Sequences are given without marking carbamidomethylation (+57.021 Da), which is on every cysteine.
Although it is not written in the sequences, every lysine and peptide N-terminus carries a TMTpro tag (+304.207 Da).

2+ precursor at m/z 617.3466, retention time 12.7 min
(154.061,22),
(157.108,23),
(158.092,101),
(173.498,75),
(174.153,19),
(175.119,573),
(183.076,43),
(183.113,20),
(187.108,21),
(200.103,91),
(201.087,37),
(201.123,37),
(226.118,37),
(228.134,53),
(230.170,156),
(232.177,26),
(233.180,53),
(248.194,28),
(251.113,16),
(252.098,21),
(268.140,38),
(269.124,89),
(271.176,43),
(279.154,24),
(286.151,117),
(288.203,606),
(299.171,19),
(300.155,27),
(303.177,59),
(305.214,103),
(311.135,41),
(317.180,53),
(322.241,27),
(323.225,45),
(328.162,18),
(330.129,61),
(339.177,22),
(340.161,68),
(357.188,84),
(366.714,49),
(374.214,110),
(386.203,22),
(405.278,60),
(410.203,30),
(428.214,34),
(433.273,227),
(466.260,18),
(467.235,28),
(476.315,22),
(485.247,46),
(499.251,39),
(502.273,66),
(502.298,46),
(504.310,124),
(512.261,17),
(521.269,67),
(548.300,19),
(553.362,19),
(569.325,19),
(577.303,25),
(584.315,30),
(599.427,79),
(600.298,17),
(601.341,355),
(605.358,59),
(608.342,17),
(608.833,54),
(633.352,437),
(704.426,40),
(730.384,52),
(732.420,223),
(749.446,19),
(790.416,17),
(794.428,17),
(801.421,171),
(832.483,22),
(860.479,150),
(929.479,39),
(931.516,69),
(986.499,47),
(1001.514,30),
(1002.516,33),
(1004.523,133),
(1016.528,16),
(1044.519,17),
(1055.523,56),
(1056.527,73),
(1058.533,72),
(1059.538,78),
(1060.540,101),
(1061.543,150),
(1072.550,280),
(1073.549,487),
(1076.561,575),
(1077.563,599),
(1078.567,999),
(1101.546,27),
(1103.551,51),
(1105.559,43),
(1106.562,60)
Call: QAEVQAQR
Certainty: confident
Other possibilities: none
Mods: only the fixed ones | Molecular formula: C45[13C]7H89N15[15N]2O17 | Explained intensity: 35% | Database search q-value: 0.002 | Species: Rattus norvegicus | Precursor neutral mass: 1232.679 Da | Order not fixed by the main ion series: none
Peaks accounted for:
y1-H2O 157.11
y1-NH3 158.09
y1 175.12
y2-NH3 286.15
int VQA 299.17
int AEV 300.16
y2 303.18
whole tag 305.21
int QAQ 328.16
y3-NH3 357.19
y3 374.21
a1 405.28
int AEVQ 428.21
b1 433.27
a2 476.32
y4-NH3 485.25
y4 502.27
b2 504.31
y5-NH3 584.32
y5 601.34
a3 605.36
parent-H2O 2+ 608.34
parent-NH3 2+ 608.83
b3 633.35
a4 704.43
y6 730.38
b4 732.42
y7 801.42
a5 832.48
b5 860.48
b6 931.52

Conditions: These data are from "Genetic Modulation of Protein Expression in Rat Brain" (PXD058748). Organism(s): Rattus norvegicus. Brain proteomes of two parental rat strains and 29 HXB/BXH recombinant inbred strains were profiled by TMT-based proteomics to map genetic regulation of protein expression. Runs are fractions of pooled TMT-labelled samples, so individual strains are mixed within each run. Sample details: material: whole brain. Protease: trypsin. Spectra from Orbitrap Fusion, fragmentation method HCD.